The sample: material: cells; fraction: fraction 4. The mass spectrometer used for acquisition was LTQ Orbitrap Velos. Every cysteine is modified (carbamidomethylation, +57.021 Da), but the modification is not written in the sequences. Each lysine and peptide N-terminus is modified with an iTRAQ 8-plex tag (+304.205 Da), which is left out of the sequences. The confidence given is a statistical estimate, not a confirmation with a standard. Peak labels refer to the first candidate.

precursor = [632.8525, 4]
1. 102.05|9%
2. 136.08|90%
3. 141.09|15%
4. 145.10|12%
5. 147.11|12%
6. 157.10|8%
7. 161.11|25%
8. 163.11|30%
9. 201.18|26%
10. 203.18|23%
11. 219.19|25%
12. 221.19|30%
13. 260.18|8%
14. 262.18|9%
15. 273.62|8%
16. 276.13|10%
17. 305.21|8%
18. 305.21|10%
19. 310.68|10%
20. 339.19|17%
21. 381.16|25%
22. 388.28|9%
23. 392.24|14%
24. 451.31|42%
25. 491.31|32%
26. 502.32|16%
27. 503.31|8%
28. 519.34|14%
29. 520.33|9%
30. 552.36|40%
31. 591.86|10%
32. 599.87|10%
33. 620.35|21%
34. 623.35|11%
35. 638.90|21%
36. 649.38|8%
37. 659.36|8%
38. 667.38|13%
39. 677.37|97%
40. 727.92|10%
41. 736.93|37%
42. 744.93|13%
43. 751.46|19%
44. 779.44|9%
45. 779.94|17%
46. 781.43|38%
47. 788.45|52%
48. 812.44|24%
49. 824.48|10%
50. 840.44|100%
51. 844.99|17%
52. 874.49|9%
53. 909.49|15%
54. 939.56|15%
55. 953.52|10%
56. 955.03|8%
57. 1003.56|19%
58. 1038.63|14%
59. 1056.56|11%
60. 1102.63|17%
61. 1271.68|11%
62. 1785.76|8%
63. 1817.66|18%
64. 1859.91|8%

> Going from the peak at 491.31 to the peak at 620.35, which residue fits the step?
For a gap of 129.04, the match is glutamate (E), with residue mass 129.04.

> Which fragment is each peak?
102.05 (Imm-E); 136.08 (Imm-Y); 276.13 (internal FQ); 305.21 (whole tag); 392.24 (b1); 451.31 (y1); 491.31 (b2); 502.32 (internal SK-H2O); 520.33 (internal SK); 552.36 (y2); 620.35 (b3); 649.38 (y3-H2O); 659.36 (b4-H2O); 667.38 (y3); 677.37 (b4); 727.92 (b8-H2O^2); 736.93 (b8^2); 744.93 (y7^2); 779.44 (y8-H2O^2); 779.94 (y8-NH3^2); 781.43 (y4); 788.45 (y8^2); 812.44 (a5); 840.44 (b5); 844.99 (y9^2); 874.49 (b10^2); 909.49 (y5); 953.52 (b6); 955.03 (y11^2); 1056.56 (y6)

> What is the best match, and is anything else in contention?
SVEGYISKFQNDTK - 0.99

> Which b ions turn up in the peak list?
b1, b2, b3, b4, b5, b6, b8 and b10.

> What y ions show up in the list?
y1, y2, y3, y4, y5, y6, y7, y8, y9 and y11.

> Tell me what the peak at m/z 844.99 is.
m/z 844.99 is y9^2: the last 9 residues (ISKFQNDTK), charge 2+.